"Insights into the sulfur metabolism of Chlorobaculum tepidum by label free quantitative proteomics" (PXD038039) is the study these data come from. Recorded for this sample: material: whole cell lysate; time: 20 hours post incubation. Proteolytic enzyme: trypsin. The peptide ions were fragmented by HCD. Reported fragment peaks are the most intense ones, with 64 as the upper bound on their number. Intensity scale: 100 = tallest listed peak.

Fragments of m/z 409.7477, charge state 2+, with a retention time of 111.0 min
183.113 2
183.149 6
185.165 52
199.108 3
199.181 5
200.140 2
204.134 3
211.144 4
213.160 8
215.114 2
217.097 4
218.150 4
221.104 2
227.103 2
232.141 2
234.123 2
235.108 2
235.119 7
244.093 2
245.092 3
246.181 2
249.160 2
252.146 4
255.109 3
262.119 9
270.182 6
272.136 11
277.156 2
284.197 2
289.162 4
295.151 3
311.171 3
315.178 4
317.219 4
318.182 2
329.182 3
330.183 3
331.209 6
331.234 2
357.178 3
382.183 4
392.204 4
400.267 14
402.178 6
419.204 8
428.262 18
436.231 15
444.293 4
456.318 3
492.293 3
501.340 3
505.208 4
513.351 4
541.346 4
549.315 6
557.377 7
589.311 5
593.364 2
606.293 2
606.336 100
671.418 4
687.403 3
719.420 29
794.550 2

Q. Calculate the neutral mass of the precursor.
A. Taking the proton mass 1.00728 off the m/z and then multiplying by 2 gives 817.481 Da.

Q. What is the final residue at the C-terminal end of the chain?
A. Residue: arginine (R).

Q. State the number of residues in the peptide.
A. Its length is 7 residues.

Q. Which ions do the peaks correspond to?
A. 289.162 is y2 +NR; 436.231 is y3 +F; 549.315 is y4 +L; 606.336 is y5 +G; 719.420 is y6 +L; 213.160 is b2 +VL; 270.182 is b3 +G; 272.136 is y2-NH3; 419.204 is y3-NH3; 589.311 is y5-NH3; 185.165 is a2; 234.123 is internal-FN-CO; 262.119 is internal-FN; 284.197 is internal-LGL; 318.182 is internal-GLF

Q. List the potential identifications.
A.
1. VLGLFNR (prob. 0.99)